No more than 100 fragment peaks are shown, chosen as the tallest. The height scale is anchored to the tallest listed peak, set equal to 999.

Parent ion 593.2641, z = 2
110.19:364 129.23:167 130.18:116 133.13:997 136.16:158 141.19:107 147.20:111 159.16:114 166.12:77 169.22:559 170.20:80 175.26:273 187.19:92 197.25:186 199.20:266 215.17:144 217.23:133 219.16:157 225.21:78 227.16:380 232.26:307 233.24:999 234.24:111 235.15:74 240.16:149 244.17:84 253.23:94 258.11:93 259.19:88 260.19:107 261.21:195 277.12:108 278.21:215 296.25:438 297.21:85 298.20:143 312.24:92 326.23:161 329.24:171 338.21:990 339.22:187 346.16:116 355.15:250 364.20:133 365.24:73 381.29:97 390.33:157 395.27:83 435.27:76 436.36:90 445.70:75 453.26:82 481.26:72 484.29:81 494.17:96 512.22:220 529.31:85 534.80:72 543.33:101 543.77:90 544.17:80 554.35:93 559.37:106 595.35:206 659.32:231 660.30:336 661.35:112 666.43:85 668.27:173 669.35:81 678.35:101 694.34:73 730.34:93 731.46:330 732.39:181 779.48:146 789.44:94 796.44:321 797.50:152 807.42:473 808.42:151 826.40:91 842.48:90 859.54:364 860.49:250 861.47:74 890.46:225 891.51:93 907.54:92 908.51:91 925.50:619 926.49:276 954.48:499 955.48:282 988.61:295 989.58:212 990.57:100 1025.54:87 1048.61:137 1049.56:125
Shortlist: {"M[+15.9949]IEQNTDYR": "99%"}
Mods: oxidation on M1 | Molecular formula: C48H76N14O19S | Calculated monoisotopic mass: 1184.5132 Da | Precursor mass error: +0.4 ppm | Explained intensity: 24% | Taxon: Apis mellifera | Measured neutral mass: 1184.514 Da
Identified fragments:
233.24: a2
338.21: y2
925.50: y7
796.44: y6
926.49: y7+i
175.26: y1
261.21: b2
668.27: y5
136.16: immonium Y
390.33: b3
797.50: y6+i
554.35: y4
453.26: y3
669.35: y5+i
435.27: y3-H2O

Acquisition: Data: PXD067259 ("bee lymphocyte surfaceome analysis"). The biological material was derived from Apis mellifera. Conditions of this sample: material: hemocytes; extract: cell-surface tryptic shaving peptides. The protein sample was treated with trypsin for digestion. Acquisition: HCD on Orbitrap Exploris 240. Fragments were measured at unit resolution, so match them within 0.5 m/z.